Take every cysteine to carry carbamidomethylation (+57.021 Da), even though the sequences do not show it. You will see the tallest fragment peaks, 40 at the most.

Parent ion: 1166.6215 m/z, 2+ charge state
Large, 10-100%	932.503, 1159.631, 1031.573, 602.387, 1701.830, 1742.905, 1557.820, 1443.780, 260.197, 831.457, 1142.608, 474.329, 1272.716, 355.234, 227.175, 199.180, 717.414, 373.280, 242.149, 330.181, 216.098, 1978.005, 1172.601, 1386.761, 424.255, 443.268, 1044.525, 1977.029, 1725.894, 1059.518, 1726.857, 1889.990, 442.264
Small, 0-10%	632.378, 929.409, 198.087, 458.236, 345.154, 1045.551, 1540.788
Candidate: ILQSFGQNGNIQVTNDGATILK as its M+1 isotope
Estimated confidence: 90%
Runners-up: n/a
Modifications: none; Molecular formula: C101H167N29O34; Calculated mass: 2330.2230 Da; Intensity explained: 82%; Bond coverage: 17 of 21
Peak annotations:
- 932.503: y9
- 1159.631: y11
- 1031.573: y10
- 602.387: y6
- 1742.905: y17
- 1557.820: y15
- 1443.780: y14
- 260.197: y2
- 831.457: y8
- 1142.608: y11-NH3
- 474.329: y4
- 1272.716: y12
- 355.234: b3
- 227.175: b2
- 199.180: a2
- 717.414: y7
- 373.280: y3
- 242.149: int. LQ
- 216.098: int. QS
- 1172.601: b11
- 1386.761: y13
- 424.255: b4-H2O
- 1044.525: y20-NH3^2+
- 1059.518: b10
- 442.264: b4
- 198.087: int. QS-H2O
- 1540.788: y15-NH3

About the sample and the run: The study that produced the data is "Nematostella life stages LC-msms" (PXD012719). The sample material stems from Nematostella vectensis. Protein digestion was performed with trypsin. Instrument: Q Exactive (fragmentation by HCD).